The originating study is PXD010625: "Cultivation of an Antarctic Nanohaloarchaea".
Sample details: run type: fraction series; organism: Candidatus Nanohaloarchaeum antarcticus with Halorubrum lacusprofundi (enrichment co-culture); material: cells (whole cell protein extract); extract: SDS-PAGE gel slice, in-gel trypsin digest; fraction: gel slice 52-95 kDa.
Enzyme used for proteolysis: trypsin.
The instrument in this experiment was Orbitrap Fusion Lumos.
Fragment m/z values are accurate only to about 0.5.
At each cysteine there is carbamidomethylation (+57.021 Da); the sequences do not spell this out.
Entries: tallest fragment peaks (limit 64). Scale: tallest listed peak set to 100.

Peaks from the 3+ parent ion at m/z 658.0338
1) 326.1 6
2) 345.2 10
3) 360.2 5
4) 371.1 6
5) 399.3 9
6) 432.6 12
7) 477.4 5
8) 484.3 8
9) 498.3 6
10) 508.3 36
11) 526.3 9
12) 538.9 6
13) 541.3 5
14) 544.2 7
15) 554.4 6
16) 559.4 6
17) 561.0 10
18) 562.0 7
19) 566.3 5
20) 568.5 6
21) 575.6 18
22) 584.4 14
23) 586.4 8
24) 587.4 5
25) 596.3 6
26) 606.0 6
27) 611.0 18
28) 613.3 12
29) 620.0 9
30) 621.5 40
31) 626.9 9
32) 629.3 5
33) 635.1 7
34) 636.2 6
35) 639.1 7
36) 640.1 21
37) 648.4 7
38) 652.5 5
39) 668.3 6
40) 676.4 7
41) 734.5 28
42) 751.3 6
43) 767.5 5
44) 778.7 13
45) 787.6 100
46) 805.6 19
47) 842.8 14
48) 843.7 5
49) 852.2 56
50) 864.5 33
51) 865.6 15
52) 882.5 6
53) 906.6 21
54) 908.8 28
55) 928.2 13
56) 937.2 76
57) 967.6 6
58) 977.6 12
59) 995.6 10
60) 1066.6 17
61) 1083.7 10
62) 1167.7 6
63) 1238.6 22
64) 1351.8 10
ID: VGIEPDRDLATALLYGIR
Confidence: almost certain
Modified residues: none
Formula: C88H146N24O27
Calculated monoisotopic mass: 1971.0789 Da
Error: +0.3 ppm
Cleavages seen: 13 of 17
Observed mass: 1971.080 Da
Annotated peaks: 345.2 y3, 508.3 y4, 621.5 y5, 734.5 y6, 805.6 y7, 906.6 y8, 977.6 y9, 787.6 y14++, 852.2 y15++, 908.8 y16++, 937.2 y17++, 399.3 b4, 767.5 b7, 882.5 b8, 995.6 b9, 498.3 b9++, 1066.6 b10, 1167.7 b11, 584.4 b11++, 1238.6 b12, 620.0 b12++, 1351.8 b13, 676.4 b13++, 778.7 y14-H2O++, 928.2 y17-H2O++, 864.5 b8-H2O, 575.6 b11-H2O++, 611.0 b12-H2O++, 865.6 b8-H2O 13C